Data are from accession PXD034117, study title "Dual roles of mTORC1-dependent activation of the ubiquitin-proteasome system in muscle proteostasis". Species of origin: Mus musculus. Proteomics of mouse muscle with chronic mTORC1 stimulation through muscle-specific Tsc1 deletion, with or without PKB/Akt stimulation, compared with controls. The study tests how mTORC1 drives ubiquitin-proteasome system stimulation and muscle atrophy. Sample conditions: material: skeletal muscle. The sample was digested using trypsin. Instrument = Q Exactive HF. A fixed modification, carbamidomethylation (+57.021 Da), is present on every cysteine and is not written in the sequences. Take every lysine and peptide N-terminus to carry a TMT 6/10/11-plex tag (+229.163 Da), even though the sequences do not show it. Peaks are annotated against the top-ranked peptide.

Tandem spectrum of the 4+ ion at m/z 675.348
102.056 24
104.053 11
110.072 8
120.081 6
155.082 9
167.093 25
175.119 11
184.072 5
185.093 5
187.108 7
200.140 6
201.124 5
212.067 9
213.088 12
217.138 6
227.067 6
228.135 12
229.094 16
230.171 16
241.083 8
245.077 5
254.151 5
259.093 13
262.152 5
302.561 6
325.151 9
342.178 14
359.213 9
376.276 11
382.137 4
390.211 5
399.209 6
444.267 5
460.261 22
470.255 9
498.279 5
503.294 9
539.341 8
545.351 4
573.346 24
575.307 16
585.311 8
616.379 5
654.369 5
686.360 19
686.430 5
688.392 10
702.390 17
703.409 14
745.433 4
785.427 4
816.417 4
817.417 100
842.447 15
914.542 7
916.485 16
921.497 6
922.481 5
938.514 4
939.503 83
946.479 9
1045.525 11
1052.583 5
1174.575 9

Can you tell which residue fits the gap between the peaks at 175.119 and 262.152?
Subtraction gives 87.033, which matches the residue mass of serine (S) (87.032).

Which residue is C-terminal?
It is arginine (R).

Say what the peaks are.
175.119 y(1) | 262.152 y(2) | 399.209 y(3) | 498.279 y(4) | 585.311 y(5) | 686.360 y(6) | 785.427 y(7) | 842.447 y(8) | 939.503 y(9) | 470.255 y(9)^2 | 1052.583 y(10) | 359.213 b(1) | 460.261 b(2) | 573.346 b(3) | 702.390 b(4) | 817.417 b(5) | 916.485 b(6) | 1045.525 b(7) | 1174.575 b(8) | 921.497 y(9)-18 | 922.481 y(9)-17 | 575.307 y(11)-17^2 | 545.351 a(3) | 155.082 PG internal | 187.108 SV internal | 200.140 LN-28 internal | 201.124 VT internal | 227.067 ED-18 internal | 228.135 LN internal | 229.094 NN internal | 241.083 EE-18 internal | 245.077 ED internal | 254.151 PGV internal | 259.093 EE internal | 342.178 LNN internal | 102.056 E immonium | 104.053 M immonium | 110.072 H immonium | 230.171 tag ion

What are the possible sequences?
ETIEDVEEMLNNLPGVTSVHSR (99%)

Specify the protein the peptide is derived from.
26S proteasome non-ATPase regulatory subunit 13 (Psmd13, Q9WVJ2), residues 133 to 154.

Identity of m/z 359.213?
The peak at m/z 359.213 comes from b(1), that is, the first residue (E), charge 1+.

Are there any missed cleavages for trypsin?
No, none.